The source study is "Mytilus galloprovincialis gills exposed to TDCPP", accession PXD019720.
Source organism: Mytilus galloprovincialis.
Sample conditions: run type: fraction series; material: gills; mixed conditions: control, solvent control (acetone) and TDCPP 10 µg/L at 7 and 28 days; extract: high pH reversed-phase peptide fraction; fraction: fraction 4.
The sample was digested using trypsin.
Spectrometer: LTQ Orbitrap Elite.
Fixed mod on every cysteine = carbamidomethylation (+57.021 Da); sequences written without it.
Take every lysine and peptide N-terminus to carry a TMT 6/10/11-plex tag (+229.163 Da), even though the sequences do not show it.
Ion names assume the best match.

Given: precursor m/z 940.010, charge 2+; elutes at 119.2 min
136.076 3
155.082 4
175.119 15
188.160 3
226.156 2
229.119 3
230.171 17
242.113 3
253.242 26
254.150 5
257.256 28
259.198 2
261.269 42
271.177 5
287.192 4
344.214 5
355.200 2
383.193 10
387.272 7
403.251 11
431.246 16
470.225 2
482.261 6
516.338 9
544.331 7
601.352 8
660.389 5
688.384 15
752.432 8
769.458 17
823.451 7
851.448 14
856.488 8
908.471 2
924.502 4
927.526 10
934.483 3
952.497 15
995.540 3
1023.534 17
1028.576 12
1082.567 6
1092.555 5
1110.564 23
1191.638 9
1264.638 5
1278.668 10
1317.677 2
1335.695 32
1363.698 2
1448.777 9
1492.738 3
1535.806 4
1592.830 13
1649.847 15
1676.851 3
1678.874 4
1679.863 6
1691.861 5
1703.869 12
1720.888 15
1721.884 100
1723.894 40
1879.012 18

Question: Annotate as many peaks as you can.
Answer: 1335.70 (y13) | 1110.56 (b10) | 1879.01 (parent) | 230.17 (tag ion) | 769.46 (y7) | 1023.53 (b9) | 431.25 (b3) | 175.12 (y1) | 688.38 (b6) | 952.50 (b8) | 851.45 (b7) | 1592.83 (y16) | 1028.58 (y10) | 403.25 (a3) | 383.19 (int. PGVE) | 1278.67 (y12) | 927.53 (y9) | 516.34 (a4) | 1191.64 (y11) | 1448.78 (y14) | 752.43 (y7-NH3) | 601.35 (b5) | 856.49 (y8) | 823.45 (a7) | 387.27 (y3) | 544.33 (b4) | 482.26 (int. PGVEV) | 1082.57 (a10) | 1092.56 (b10-H2O) | 271.18 (y2-NH3) | 1264.64 (b12) | 254.15 (int. PGV) | 660.39 (a6) | 344.21 (b2) | 924.50 (a8) | 155.08 (int. PG) | 1535.81 (y15) | 287.19 (b1) | 136.08 (Imm-Y) | 1492.74 (b14) | 229.12 (int. VE) | 242.11 (int. SPG) | 934.48 (b8-H2O) | 995.54 (a9) | 1317.68 (y13-H2O) | 259.20 (a1) | 1363.70 (b13)

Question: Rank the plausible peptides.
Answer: GGSIGSYTASPGVEVIR
Estimated confidence: very high

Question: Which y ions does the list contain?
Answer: y1, y3, y7, y8, y9, y10, y11, y12, y13, y14, y15 and y16.